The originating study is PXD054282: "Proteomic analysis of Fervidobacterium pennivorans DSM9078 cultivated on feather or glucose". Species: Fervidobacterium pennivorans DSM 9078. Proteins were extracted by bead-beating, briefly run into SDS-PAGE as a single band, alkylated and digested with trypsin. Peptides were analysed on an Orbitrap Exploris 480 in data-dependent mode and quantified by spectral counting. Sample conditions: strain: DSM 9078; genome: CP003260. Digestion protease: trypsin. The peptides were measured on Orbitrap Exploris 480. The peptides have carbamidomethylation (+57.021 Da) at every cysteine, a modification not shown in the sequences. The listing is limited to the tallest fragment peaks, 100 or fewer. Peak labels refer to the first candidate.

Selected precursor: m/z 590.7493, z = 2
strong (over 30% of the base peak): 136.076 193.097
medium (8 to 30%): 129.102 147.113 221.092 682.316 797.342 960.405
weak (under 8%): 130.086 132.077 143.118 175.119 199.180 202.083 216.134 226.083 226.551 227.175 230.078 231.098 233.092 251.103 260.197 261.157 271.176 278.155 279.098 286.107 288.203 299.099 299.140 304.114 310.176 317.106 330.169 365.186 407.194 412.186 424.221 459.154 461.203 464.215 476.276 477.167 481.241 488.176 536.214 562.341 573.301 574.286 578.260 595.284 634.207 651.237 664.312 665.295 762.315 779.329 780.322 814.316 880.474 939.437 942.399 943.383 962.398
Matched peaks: [(129.102, "y1-H2O"), (130.086, "y1-NH3"), (136.076, "imm Y"), (147.113, "y1"), (193.097, "a2"), (202.083, "int. SN"), (221.092, "b2"), (251.103, "int. YD-CO"), (279.098, "int. YD"), (310.176, "y2"), (407.194, "y3-NH3"), (424.221, "y3"), (464.215, "y4-NH3"), (481.241, "y4"), (578.260, "y5-NH3"), (595.284, "y5"), (665.295, "y6-NH3"), (682.316, "y6"), (779.329, "y7-H2O"), (780.322, "y7-NH3"), (797.342, "y7"), (942.399, "y8-H2O"), (943.383, "y8-NH3"), (960.405, "y8")]
Proposed peptide: GYYDSNGNYK
Confidence in the match: very strong, 99%
Other contenders: -
PTMs: none; Chemical formula: C52H69N13O19; Theoretical neutral mass: 1179.4833 Da; Precursor error: +0.7 ppm; Explained intensity: 79%; From protein: DUF4912 domain-containing protein (Ferpe_1205, H9UCQ0); Protein positions: 177-186; Taxon: Fervidobacterium pennivorans; Peptide ends: one end was not made by the enzyme; Residues whose order the peaks leave open: G1-Y2